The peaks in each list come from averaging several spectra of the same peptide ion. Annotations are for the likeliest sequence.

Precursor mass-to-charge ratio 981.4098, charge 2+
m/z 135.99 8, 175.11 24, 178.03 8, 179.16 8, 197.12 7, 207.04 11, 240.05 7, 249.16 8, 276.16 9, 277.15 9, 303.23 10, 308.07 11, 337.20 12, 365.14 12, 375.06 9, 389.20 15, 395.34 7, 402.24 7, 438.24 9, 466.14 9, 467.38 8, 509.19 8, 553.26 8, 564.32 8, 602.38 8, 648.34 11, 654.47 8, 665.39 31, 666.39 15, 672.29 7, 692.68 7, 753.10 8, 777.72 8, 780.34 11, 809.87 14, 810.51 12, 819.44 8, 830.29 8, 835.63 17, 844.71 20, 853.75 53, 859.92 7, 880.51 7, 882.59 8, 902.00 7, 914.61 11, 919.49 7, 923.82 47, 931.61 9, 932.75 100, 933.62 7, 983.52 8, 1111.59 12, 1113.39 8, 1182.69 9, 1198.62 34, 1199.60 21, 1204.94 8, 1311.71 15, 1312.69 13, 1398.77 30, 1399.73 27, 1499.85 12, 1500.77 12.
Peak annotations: 175.11 (y1); 276.16 (y2); 389.20 (y3); 665.39 (y5); 780.34 (y6); 1111.59 (y9); 1198.62 (y10); 1311.71 (y11); 1398.77 (y12); 1499.85 (y13); 564.32 (b5); 1182.69 (b11); 648.34 (y5-NH3); 853.75 (y15-H2O(2+)); 308.07 (b3-H2O); 365.14 (b4-H3PO4); 466.14 (b5-H3PO4); 553.26 (b6-H3PO4); 882.59 (b9-H3PO4); 932.75 (precursor-H3PO4(2+)); 1312.69 (y11+i); 1399.73 (y12+i); 1500.77 (y13+i)
Proposed sequence: S[Phospho]ASHTSLSESDDFELTR
Match probability: 55%
Other contenders: SAS[Phospho]HTSLSESDDFELTR (40%)

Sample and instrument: The sample was prepared from Zea mays. These are HCD spectra. Fragment tolerance: 0.5 m/z.